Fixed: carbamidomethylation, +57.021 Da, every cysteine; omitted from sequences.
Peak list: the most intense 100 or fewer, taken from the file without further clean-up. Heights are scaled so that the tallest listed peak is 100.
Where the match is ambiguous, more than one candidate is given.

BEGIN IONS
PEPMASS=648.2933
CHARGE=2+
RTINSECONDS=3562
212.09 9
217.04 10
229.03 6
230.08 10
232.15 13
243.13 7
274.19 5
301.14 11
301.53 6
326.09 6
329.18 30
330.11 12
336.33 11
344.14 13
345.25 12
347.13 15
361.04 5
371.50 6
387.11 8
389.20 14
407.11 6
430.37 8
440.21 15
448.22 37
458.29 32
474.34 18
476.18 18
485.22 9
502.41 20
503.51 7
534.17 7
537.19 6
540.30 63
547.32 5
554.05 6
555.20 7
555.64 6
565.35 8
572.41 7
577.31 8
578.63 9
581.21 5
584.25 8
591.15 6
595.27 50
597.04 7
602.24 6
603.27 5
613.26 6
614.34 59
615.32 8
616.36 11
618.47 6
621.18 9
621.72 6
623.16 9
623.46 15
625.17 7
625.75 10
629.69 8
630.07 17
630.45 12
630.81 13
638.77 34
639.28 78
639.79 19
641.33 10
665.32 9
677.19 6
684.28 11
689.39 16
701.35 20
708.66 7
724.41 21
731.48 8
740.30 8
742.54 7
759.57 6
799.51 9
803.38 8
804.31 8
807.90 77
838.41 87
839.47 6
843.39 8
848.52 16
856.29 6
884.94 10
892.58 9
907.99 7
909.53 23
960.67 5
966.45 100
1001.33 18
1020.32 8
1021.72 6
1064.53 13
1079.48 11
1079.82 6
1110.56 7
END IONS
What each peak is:
* 232.15 = y2+
* 347.13 = y3+
* 448.22 = y4+
* 595.27 = y5+
* 724.41 = y6+
* 838.41 = y7+
* 909.53 = y8+
* 966.45 = y9+
* 1079.48 = y10+
* 540.30 = y10++
* 217.04 = b2+
* 387.11 = b4+
* 458.29 = b5+
* 572.41 = b6+
* 701.35 = b7+
* 848.52 = b8+
* 1064.53 = b10+
* 329.18 = y3-H2O+
* 577.31 = y5-H2O+
* 440.21 = b5-H2O+
* 555.20 = b6-NH3+
* 684.28 = b7-NH3+
* 639.28 = prec-H2O++
* 839.47 = y7+ isotope
Proposed peptide: TDLGANEFTDGR
Match confidence: 0.99
Mods: none; Elemental formula: C53H82N16O22; Precursor error: -5.3 ppm; Explained intensity: 45%; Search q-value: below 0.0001; Protein match: CobW C-terminal domain-containing protein (AB1Y20_007273, A0AB34IUB9); Residues: 188-199; Species: Prymnesium parvum; Order not fixed by the main ion series: T1-D2, G11-R12

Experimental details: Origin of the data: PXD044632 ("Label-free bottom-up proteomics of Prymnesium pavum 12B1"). Sample species: Prymnesium parvum. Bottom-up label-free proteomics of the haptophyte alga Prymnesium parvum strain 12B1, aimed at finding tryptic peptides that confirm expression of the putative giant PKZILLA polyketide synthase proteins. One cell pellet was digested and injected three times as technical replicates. The sample: strain: 12B1; material: lyophilized cell pellet; extract: tryptic peptides (urea/SDS lysate). Proteins were subjected to digestion with trypsin. Spectra were recorded on Orbitrap Fusion using CID fragmentation. Expect fragment mass errors of up to 0.5 m/z.